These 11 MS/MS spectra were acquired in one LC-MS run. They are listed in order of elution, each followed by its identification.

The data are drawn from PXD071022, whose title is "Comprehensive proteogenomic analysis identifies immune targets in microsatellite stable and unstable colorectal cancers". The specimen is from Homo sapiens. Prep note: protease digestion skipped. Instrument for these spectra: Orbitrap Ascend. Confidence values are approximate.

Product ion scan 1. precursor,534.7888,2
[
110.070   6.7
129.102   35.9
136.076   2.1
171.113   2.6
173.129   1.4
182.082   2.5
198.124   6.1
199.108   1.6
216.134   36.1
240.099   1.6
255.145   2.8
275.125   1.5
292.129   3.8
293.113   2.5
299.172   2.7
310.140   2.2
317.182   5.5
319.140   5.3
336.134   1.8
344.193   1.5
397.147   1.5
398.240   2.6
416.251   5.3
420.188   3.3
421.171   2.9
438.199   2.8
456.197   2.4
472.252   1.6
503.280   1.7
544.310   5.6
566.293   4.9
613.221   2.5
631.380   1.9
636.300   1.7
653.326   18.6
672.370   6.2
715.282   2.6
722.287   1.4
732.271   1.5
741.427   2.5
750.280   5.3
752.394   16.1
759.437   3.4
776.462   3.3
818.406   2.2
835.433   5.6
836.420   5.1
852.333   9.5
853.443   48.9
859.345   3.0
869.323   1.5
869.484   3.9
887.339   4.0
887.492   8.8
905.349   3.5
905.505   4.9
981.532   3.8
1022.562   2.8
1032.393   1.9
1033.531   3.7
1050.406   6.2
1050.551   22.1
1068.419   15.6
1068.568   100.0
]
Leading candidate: SKTVSKQQY 99%
Measured neutral mass: 1067.563 Da
Identified fragments: 136.076: imm Y, 182.082: y1, 198.124: b2-H2O, 199.108: b2-NH3, 216.134: b2, 292.129: y2-H2O, 293.113: y2-NH3, 299.172: b3-H2O, 310.140: y2, 317.182: b3, 344.193: int SKQ, 398.240: b4-H2O, 416.251: b4, 420.188: y3-H2O, 421.171: y3-NH3, 438.199: y3, 472.252: int SKQQ, 503.280: b5, 566.293: y4, 631.380: b6, 636.300: y5-NH3, 653.326: y5, 741.427: b7-H2O, 752.394: y6, 759.437: b7, 835.433: y7-H2O, 836.420: y7-NH3, 853.443: y7, 869.484: b8-H2O, 887.492: b8, 981.532: y8, 1068.568: precursor
Apparently also in the isolation window: TDHGSDHHY, charge 2, m/z 534.71; its peaks: 319.140: y2, 456.197: y3, 613.221: b6, 715.282: y6, 750.280: b7, 852.333: y7, 887.339: b8

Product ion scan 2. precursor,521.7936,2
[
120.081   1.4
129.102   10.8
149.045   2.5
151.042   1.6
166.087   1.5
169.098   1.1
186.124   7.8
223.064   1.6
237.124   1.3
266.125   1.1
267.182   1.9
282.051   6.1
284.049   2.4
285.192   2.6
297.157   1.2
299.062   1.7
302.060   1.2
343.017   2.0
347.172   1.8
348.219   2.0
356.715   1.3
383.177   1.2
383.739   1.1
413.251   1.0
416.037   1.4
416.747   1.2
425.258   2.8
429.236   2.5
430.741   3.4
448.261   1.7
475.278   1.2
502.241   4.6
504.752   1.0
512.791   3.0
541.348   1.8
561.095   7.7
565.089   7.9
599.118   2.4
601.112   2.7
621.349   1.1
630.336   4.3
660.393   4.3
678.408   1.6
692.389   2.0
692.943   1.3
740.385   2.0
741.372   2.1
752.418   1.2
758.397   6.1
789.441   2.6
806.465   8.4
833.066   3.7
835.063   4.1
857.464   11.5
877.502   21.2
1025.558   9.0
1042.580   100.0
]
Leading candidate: GKVQKHQAF 99%
Measured neutral mass: 1041.573 Da
Identified fragments: 120.081: imm F, 166.087: y1, 169.098: b2-NH3, 186.124: b2, 237.124: y2, 267.182: b3-H2O, 285.192: b3, 347.172: y3-H2O, 413.251: b4, 429.236: y7++, 430.741: b8-NH3++, 502.241: y4, 512.791: precursor-H2O++, 541.348: b5, 630.336: y5, 660.393: b6-H2O, 678.408: b6, 741.372: y6-NH3, 758.397: y6, 789.441: b7-NH3, 806.465: b7, 857.464: y7, 877.502: b8, 1042.580: precursor

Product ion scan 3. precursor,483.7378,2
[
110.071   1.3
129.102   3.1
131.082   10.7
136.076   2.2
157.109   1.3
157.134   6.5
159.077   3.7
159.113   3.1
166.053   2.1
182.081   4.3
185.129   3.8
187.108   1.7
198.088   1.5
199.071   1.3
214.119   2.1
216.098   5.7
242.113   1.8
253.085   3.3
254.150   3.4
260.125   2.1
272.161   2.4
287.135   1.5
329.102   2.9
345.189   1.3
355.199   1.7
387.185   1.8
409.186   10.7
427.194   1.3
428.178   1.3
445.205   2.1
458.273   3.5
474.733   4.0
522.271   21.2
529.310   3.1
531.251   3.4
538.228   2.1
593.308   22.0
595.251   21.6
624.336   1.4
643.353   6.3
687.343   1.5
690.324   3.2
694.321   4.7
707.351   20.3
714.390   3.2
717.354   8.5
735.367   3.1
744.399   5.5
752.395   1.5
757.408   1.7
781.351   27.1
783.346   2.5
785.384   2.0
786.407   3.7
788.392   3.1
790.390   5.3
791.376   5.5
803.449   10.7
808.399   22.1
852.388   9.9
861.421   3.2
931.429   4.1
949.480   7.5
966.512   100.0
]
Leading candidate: SATNALRSM[Oxidation] 99%
Measured neutral mass: 965.461 Da
Identified fragments: 131.082: a2, 159.077: b2, 166.053: y1, 242.113: b3-H2O, 253.085: y2, 260.125: b3, 287.135: int ATN, 345.189: y3-CH4SO, 409.186: y3, 427.194: b5-H2O, 428.178: b5-NH3, 445.205: b5, 458.273: y4-CH4SO, 474.733: precursor-H2O++, 522.271: y4, 529.310: y5-CH4SO, 593.308: y5, 643.353: y6-CH4SO, 690.324: y6-NH3, 707.351: y6, 714.390: b7, 744.399: y7-CH4SO, 790.390: y7-H2O, 791.376: y7-NH3, 808.399: y7, 861.421: y8-H2O

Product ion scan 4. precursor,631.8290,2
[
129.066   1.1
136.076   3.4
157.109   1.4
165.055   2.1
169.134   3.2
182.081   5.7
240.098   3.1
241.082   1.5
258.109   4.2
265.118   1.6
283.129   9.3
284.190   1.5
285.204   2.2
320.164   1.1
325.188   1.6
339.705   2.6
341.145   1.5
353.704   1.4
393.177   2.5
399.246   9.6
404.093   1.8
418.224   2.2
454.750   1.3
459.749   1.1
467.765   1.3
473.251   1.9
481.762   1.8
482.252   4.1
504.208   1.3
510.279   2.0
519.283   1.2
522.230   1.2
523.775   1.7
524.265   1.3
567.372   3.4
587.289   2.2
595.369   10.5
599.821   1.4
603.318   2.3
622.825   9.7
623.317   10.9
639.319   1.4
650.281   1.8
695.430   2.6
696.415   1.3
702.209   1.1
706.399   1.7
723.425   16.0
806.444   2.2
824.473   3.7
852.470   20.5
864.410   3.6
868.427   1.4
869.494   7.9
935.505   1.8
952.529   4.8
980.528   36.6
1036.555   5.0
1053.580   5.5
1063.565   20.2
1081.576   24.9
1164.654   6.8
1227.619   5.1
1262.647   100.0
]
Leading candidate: RKNPVQEQTY 99%
Measured neutral mass: 1261.643 Da
Identified fragments: 136.076: imm Y, 182.081: y1, 240.098: int QE-H2O, 258.109: int QE, 265.118: y2-H2O, 283.129: y2, 285.204: b2, 325.188: int PVQ, 353.704: b6-NH3++, 393.177: y3-H2O, 399.246: b3, 418.224: b7-NH3++, 481.762: b8-H2O++, 482.252: b8-NH3++, 567.372: a5, 595.369: b5, 622.825: precursor-H2O++, 623.317: precursor-NH3++, 650.281: y5-H2O, 695.430: a6, 706.399: b6-NH3, 723.425: b6, 824.473: a7, 852.470: b7, 864.410: y7, 952.529: a8, 980.528: b8, 1053.580: a9, 1063.565: b9-H2O, 1081.576: b9, 1262.647: precursor

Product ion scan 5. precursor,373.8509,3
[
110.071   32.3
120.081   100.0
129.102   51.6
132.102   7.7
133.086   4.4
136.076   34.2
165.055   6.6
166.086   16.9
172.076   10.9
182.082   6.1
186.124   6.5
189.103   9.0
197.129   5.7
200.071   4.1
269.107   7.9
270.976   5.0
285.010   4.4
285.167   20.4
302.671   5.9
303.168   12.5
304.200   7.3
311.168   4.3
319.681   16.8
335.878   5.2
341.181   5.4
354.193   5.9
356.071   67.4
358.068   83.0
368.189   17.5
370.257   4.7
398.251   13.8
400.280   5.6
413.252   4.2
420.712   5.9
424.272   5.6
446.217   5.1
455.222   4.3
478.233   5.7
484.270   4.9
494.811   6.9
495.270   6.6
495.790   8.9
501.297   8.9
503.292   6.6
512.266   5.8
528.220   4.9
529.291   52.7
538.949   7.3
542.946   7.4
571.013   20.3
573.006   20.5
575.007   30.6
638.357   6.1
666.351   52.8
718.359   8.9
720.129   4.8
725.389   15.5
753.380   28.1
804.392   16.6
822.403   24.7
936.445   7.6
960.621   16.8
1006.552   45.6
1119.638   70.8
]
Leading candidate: RQLMHSSNF 99%
Measured neutral mass: 1118.531 Da
Identified fragments: 110.071: imm H, 120.081: imm F, 166.086: y1, 285.167: b2, 368.189: b6-H2O++, 370.257: a3, 398.251: b3, 420.712: b7++, 501.297: a4, 512.266: b4-NH3, 529.291: b4, 638.357: a5, 666.351: b5, 725.389: a6, 753.380: b6, 822.403: b7-H2O, 936.445: b8-H2O

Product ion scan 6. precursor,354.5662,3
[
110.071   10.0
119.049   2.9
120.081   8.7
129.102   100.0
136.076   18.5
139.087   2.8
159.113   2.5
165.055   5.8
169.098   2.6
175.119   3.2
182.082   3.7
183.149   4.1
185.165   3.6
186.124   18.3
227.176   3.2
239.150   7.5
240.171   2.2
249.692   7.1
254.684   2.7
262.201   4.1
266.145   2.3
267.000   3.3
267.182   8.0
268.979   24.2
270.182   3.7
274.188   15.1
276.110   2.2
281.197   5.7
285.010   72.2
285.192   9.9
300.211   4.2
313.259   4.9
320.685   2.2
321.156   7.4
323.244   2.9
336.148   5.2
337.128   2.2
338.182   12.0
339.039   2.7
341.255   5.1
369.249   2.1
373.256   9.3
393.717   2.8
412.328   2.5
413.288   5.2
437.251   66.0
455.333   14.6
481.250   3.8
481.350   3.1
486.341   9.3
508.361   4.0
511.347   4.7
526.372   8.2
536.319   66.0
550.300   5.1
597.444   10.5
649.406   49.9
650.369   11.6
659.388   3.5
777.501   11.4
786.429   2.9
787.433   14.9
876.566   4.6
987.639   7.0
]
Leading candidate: GKVKLVVRY 99%
Measured neutral mass: 1060.677 Da
Identified fragments: 136.076: imm Y, 169.098: b2-NH3, 182.082: y1, 186.124: b2, 254.684: b5-H2O++, 267.182: b3-H2O, 285.192: b3, 321.156: y2-NH3, 338.182: y2, 341.255: int VKL, 413.288: b4, 437.251: y3, 508.361: b5-H2O, 526.372: b5, 536.319: y4, 649.406: y5, 777.501: y6, 876.566: y7, 987.639: y8-NH3

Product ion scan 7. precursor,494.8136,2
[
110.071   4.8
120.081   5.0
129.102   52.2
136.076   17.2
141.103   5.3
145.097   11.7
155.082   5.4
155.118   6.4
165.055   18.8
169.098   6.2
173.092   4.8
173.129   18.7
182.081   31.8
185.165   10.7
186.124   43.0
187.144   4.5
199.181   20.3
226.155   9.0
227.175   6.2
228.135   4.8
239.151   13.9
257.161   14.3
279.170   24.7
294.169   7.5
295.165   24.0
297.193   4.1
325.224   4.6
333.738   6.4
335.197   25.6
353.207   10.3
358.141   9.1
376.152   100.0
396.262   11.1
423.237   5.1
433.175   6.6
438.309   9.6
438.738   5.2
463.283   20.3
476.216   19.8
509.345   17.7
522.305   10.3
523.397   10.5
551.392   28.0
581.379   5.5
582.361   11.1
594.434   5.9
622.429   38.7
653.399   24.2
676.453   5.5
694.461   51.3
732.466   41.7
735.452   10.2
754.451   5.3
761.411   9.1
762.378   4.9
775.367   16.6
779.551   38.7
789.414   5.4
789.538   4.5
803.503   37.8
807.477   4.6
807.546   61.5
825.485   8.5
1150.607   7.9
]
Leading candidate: GKAPKVIIY 99%
Measured neutral mass: 987.613 Da
Identified fragments: 136.076: imm Y, 169.098: b2-NH3, 182.081: y1, 186.124: b2, 239.151: b3-H2O, 257.161: b3, 295.165: y2, 297.193: int KAP, 325.224: int PKV, 396.262: int APKV, 438.309: int PKVI, 551.392: int PKVII, 581.379: b6, 676.453: b7-H2O, 694.461: b7, 732.466: y6, 779.551: a8, 789.538: b8-H2O, 803.503: y7, 807.546: b8

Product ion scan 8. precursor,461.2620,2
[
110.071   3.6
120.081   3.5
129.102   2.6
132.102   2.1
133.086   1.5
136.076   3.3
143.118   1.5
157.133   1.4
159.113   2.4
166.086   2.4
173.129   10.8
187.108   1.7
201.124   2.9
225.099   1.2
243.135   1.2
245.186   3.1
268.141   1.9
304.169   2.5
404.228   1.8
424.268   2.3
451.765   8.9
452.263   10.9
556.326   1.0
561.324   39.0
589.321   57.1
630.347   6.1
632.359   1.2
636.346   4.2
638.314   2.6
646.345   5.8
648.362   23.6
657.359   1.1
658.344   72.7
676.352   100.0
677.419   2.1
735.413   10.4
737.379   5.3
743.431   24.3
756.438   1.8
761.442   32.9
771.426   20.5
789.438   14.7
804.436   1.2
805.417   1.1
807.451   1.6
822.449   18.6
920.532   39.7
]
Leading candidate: VSVNRLSF 90%
Measured neutral mass: 920.509 Da
Identified fragments: 120.081: imm F, 159.113: a2, 166.086: y1, 187.108: b2, 556.326: b5, 636.346: y5, 735.413: y6, 756.438: b7, 804.436: y7-H2O, 805.417: y7-NH3, 822.449: y7

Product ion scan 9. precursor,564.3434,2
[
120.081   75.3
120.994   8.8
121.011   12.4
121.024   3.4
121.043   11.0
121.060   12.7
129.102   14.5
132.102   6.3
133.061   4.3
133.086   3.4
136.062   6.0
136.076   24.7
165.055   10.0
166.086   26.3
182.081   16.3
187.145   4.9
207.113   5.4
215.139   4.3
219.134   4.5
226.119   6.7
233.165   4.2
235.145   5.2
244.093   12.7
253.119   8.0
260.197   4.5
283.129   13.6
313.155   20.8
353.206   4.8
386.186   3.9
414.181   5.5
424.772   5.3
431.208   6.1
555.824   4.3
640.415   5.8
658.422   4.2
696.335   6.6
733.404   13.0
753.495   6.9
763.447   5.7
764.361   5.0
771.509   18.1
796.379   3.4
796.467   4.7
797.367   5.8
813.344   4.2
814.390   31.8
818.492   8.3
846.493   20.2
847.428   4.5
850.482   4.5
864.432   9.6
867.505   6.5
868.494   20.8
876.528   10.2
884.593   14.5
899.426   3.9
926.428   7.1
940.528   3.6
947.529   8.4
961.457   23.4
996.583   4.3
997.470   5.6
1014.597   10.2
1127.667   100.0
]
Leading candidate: DQIIRLEKL 90%
Measured neutral mass: 1126.672 Da
Identified fragments: 132.102: y1, 244.093: b2, 260.197: y2, 640.415: y5-H2O, 658.422: y5, 753.495: y6-H2O, 771.509: y6, 850.482: b7-H2O, 868.494: b7, 884.593: y7, 996.583: b8

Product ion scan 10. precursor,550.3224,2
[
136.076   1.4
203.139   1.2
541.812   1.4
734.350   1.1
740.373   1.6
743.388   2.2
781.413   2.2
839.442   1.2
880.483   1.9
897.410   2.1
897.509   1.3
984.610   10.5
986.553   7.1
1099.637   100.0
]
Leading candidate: DRARWIVAL 90%
Measured neutral mass: 1098.630 Da
Identified fragments: 203.139: y2, 541.812: precursor-NH3++, 781.413: b6-NH3, 880.483: b7-NH3, 897.509: b7, 984.610: y8, 1099.637: precursor

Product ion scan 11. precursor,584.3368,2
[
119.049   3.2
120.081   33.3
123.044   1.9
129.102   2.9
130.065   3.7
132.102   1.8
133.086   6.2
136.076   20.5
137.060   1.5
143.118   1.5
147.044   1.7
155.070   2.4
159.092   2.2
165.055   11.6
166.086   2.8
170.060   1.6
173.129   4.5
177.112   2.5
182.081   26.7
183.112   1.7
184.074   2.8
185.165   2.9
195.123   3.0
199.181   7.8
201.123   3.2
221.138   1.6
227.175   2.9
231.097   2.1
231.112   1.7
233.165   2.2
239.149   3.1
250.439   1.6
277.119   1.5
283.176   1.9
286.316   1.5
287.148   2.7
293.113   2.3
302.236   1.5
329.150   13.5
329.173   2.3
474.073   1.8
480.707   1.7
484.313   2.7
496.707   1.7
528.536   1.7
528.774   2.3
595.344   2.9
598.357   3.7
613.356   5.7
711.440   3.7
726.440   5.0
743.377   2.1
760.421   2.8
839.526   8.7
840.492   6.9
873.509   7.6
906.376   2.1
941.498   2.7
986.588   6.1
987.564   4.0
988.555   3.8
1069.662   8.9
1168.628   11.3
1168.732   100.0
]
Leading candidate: LLEKEILFY 99%
Measured neutral mass: 1166.659 Da
Identified fragments: 120.081: imm F, 136.076: imm Y, 182.081: y1, 199.181: a2, 227.175: b2, 329.150: y2, 484.313: b4, 595.344: b5-H2O, 613.356: b5, 726.440: b6, 839.526: b7, 941.498: y7, 986.588: b8